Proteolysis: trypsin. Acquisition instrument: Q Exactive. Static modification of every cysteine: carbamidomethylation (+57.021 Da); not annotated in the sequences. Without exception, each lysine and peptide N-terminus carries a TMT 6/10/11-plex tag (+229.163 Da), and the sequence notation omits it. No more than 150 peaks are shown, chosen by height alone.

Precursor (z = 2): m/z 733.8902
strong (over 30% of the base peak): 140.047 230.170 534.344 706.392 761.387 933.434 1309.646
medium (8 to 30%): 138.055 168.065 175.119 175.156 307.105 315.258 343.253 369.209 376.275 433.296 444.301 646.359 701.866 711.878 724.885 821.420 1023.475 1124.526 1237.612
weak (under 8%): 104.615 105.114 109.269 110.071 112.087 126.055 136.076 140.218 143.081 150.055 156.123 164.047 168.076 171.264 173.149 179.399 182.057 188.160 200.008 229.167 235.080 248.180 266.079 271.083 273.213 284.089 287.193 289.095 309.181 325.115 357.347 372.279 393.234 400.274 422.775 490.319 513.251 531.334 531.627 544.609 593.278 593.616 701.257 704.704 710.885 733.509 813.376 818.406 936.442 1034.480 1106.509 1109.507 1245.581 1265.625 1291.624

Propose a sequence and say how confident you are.
LTSDDGDTGK, confident

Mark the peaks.
230.17 (cleaved tag), 534.34 (y3), 706.39 (y5), 761.39 (b5), 933.43 (b7), 343.25 (b1), 724.89 (parent-H2O 2+), 646.36 (b4), 1124.53 (y9), 315.26 (a1), 376.28 (y1), 821.42 (y6), 433.30 (y2), 444.30 (b2), 1023.48 (y8), 531.33 (b3), 936.44 (y7), 818.41 (b6), 1034.48 (b8), 1106.51 (y9-H2O)

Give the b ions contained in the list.
b1, b2, b3, b4, b5, b6, b7 and b8.

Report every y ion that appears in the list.
y1, y2, y3, y5, y6, y7, y8 and y9.

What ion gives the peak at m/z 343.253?
The ion b1 gives the peak at m/z 343.253; it corresponds to the first residue (L), charge 1+.

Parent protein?
CUB domain-containing protein (NEMVEDRAFT_v1g35615, A7RKX7), residues 98 to 107.